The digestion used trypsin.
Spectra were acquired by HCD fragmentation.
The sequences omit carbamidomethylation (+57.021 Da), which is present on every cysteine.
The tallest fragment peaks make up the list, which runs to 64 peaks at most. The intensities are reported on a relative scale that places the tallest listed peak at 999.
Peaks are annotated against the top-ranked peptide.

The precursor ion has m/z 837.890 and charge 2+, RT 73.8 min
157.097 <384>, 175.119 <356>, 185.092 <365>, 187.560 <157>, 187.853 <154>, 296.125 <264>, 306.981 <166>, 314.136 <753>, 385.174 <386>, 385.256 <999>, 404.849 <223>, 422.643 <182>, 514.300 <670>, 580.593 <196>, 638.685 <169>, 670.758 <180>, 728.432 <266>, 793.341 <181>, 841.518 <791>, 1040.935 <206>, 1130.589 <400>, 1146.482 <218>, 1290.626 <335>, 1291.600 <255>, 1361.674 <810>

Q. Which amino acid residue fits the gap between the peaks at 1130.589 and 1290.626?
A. The observed gap, 160.037, agrees with the residue mass of cysteine (C) with carbamidomethylation, 160.031.

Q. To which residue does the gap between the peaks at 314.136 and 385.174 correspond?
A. For a gap of 71.038, the match is alanine (A), with residue mass 71.037.

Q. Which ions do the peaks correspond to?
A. 385.256 is y3, 1361.674 is y11, 841.518 is y7, 314.136 is b3, 514.300 is y4, 1130.589 is y9, 385.174 is b4, 157.097 is a2, 185.092 is b2, 175.119 is y1, 1290.626 is y10, 728.432 is y6, 296.125 is b3-H2O

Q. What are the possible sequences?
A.
- SPEACCELTLQ[+0.9840]PLR [very strong]

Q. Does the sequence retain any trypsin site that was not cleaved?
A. Missed sites: 0.

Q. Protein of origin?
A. Uroporphyrinogen decarboxylase (UROD, P06132), residues 61 to 74.